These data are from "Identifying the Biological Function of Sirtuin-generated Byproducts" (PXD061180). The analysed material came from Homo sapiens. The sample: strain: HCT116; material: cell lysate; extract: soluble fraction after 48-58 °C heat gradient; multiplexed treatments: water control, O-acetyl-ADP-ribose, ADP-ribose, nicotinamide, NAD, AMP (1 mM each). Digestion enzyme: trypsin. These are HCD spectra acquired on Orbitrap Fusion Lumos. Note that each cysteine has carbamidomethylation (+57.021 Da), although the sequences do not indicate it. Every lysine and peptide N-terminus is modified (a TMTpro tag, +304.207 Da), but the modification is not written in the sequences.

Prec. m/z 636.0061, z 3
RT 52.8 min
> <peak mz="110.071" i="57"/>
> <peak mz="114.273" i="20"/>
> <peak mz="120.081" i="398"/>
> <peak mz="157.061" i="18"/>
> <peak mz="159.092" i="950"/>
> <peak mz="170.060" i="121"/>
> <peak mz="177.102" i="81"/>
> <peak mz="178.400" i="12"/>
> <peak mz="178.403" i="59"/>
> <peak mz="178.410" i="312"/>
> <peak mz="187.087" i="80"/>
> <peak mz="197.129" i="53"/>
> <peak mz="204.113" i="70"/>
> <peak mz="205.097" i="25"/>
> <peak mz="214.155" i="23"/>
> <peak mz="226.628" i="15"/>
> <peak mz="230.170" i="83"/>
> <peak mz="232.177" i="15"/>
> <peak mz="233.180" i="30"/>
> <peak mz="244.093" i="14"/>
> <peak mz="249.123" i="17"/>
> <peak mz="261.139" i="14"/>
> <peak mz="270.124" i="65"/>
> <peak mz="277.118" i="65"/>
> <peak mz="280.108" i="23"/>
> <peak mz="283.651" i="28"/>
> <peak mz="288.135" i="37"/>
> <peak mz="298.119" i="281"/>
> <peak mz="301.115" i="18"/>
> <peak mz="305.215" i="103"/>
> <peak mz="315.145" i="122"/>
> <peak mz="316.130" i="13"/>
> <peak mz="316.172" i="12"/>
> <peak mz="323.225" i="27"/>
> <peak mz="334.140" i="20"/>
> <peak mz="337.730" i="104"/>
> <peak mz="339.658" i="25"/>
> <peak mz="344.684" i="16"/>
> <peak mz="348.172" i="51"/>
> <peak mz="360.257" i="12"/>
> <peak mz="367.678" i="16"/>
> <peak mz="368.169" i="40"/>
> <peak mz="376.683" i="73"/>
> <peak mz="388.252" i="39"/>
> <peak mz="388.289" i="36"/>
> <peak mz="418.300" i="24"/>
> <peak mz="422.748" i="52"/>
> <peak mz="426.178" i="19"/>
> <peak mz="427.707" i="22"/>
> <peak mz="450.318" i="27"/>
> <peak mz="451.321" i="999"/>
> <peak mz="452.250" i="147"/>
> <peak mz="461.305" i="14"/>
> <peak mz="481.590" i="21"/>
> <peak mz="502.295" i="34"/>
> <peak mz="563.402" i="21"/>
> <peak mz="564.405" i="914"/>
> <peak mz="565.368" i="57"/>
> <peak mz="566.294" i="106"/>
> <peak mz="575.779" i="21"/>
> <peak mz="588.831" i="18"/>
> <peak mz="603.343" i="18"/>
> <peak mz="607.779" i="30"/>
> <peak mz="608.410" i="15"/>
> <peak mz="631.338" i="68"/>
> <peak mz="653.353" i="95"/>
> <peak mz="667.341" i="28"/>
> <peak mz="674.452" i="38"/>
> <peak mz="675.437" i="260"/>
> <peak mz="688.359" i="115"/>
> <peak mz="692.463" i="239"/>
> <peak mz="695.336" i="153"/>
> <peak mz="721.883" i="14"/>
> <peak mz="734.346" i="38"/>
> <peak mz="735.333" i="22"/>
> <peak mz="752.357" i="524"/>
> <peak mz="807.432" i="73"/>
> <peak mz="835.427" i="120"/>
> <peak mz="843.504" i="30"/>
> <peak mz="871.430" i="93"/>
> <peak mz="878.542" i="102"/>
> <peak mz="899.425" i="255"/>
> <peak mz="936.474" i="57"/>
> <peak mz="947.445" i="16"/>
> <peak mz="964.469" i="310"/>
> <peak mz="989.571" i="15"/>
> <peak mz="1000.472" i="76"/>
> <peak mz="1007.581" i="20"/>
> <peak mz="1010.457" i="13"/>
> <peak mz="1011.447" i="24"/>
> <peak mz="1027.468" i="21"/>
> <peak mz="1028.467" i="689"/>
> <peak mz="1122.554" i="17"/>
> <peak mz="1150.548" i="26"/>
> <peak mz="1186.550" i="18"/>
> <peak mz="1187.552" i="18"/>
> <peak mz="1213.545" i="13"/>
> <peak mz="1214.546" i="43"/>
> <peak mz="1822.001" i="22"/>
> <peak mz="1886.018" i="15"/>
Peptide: M(ox)NEGFEWQLK 99%
Mods: oxidation on M1; Chemical formula: C74[13C]14H134N16[15N]4O24S; Explained intensity: 77%; Bonds covered: 9 of 9; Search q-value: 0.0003; Protein match: Dual specificity protein phosphatase 12 (DUSP12, Q9UNI6); Position in protein: 154-163; Species: Homo sapiens; Precursor neutral mass: 1904.996 Da; Order taken from the database: none
Fragment ions:
Imm-F: 120.081
Imm-W: 159.092
internal GF-CO: 177.102
internal GF: 205.097
internal NE: 244.093
internal FE-CO: 249.123
internal FE: 277.118
internal EW-CO: 288.135
internal EW-H2O: 298.119
internal NEG: 301.115
whole tag: 305.215
internal WQ: 315.145
internal EW: 316.130
internal EGF: 334.140
y1: 451.321
b1: 452.250
b2-CH4SO: 502.295
y2: 564.405
b2: 566.294
b3-CH4SO: 631.338
a3: 667.341
y3-H2O: 674.452
y3-NH3: 675.437
b4-CH4SO: 688.359
y3: 692.463
b3: 695.336
b4-H2O: 734.346
b4-NH3: 735.333
b4: 752.357
b5-CH4SO: 835.427
a5: 871.430
y4: 878.542
b5: 899.425
b6-CH4SO: 964.469
y5-H2O: 989.571
a6: 1000.472
y5: 1007.581
b6-H2O: 1010.457
b6-NH3: 1011.447
b6: 1028.467
b7-CH4SO: 1150.548
a7: 1186.550
a7 13C: 1187.552
b7: 1214.546